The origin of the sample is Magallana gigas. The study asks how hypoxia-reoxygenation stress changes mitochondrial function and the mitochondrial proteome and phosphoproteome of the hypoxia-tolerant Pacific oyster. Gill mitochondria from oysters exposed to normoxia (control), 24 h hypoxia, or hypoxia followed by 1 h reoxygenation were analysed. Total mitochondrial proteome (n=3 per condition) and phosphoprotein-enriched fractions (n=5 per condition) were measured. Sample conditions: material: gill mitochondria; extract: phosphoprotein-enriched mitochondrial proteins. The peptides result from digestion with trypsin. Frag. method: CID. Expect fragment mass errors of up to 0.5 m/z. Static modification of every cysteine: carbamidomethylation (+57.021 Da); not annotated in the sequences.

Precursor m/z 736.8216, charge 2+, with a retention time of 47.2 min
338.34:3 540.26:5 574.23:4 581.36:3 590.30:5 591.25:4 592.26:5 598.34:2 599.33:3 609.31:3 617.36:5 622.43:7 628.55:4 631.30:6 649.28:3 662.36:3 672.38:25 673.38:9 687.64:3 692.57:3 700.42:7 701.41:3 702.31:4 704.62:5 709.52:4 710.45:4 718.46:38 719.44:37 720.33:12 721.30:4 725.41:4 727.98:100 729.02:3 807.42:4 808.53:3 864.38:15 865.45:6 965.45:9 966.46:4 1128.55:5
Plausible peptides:
#1 QSEYTGAPVM(ox)MDK [0.50]
#2 QSEYTGAPVMM(ox)DK [0.45]
The fragments leave the site open.
Fragment matches (first sequence): p-H2O(2+) 727.98, y8 864.38, y9 965.45, y8+i 865.45, y4 540.26, b5-NH3 592.26, y10 1128.55, y9+i 966.46, y7 807.42, a5 581.36, b5 609.31, b6-NH3 649.28